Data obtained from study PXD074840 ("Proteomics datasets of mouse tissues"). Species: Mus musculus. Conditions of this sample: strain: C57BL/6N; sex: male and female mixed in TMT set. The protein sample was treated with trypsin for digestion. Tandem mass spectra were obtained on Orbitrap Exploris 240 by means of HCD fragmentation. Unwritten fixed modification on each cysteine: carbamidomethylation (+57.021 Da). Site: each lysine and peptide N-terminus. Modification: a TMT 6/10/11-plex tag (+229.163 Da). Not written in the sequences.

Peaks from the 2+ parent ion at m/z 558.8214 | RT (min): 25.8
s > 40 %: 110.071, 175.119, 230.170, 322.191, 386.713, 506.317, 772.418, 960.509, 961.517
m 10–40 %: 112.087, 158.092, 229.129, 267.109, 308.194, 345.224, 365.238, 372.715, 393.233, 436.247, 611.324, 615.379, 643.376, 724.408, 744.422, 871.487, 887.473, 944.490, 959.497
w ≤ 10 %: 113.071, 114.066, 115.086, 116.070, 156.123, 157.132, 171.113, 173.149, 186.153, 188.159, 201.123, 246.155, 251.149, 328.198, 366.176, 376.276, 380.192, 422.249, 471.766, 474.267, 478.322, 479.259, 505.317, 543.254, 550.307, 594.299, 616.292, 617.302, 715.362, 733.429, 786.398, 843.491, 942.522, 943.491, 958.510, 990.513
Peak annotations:
- y1 +R, 175.119
- y2 +A, 246.155
- y3 +V, 345.224
- y4 +E, 474.267
- y5 +H, 611.324
- y6 +L, 724.408
- b1 +Y, 393.233
- b2 +L, 506.317
- b3 +H, 643.376
- b4 +E, 772.418
- b4²⁺, 386.713
- b5 +V, 871.487
- b5²⁺, 436.247
- b6 +A, 942.522
- b6²⁺, 471.766
- y1-NH3, 158.092
- y2-NH3, 229.129
- y3-NH3, 328.198
- y5-NH3, 594.299
- a1, 365.238
- a2, 478.322
- a3, 615.379
- a4, 744.422
- a5, 843.491
- precursor-NH3²⁺, 550.307
- int VA, 171.113
- int LH, 251.149
- int HE, 267.109
- int HEV, 366.176
- int LHE, 380.192
- int LHEV, 479.259
- immonium H, 110.071
- immonium R-NH3, 112.087
- cleaved tag, 230.170
Putative IDs:
- YLHEVAR | 0.99
PTMs: only the fixed ones
Formula: C48[13C]4H82N13[15N]O13
Calculated mass: 1115.6290 Da
Mass error: -0.7 ppm
Bond coverage: 6 of 6
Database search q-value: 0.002
Cleavage: one end was not made by the enzyme
Order not shown by the fragments: none